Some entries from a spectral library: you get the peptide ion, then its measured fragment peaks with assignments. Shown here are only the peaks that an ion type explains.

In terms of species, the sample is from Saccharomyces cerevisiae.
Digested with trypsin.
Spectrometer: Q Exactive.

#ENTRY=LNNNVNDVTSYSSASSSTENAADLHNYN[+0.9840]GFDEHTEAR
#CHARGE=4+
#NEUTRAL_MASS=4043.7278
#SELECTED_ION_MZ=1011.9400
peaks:
{320.123, 12%} (N[+0.9840]GF internal)
{442.205, 9%} (NNNV internal)
{456.218, 9%} (b4)
{476.244, 9%} (y4)
{538.260, 26%} (b5-NH3)
{555.286, 40%} (b5)
{613.299, 15%} (y5)
{669.331, 8%} (b6)
{742.344, 39%} (y6)
{767.330, 11%} (b7-NH3)
{784.356, 43%} (b7)
{866.387, 22%} (b8-NH3)
{883.426, 15%} (b8)
{967.444, 14%} (b9-NH3)
{1053.494, 29%} (b10-H2O)
{1054.484, 13%} (b10-NH3)
{1061.458, 100%} (y9)
{1071.505, 10%} (b10)
{1152.993, 10%} (y20++)
{1176.473, 51%} (y10)
{1196.504, 12%} (y21++)
{1197.005, 26%} (y21++ isotope)
{1283.540, 33%} (y23++)
{1339.552, 35%} (y11)
{1453.599, 16%} (y12)
{1590.649, 12%} (y13)
{1703.726, 11%} (y14)
{1704.736, 12%} (y14 isotope)
$$$$
Probability: 0.98

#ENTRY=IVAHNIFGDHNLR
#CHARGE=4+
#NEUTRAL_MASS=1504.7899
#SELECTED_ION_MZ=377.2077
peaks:
{110.072, 100%} (H immonium)
{120.081, 79%} (F immonium)
{175.119, 28%} (y1)
{185.165, 35%} (a2)
{270.156, 21%} (y4++)
{288.203, 11%} (y2)
{308.172, 16%} (VAH internal)
{323.148, 9%} (AHN internal)
{347.177, 9%} (y6-H2O++)
{356.181, 9%} (y6++)
{402.247, 26%} (y3)
{408.205, 17%} (y10+++)
{429.714, 16%} (y7++)
{539.304, 32%} (y4)
{711.353, 32%} (y6)
{858.421, 37%} (y7)
$$$$
Probability: 0.90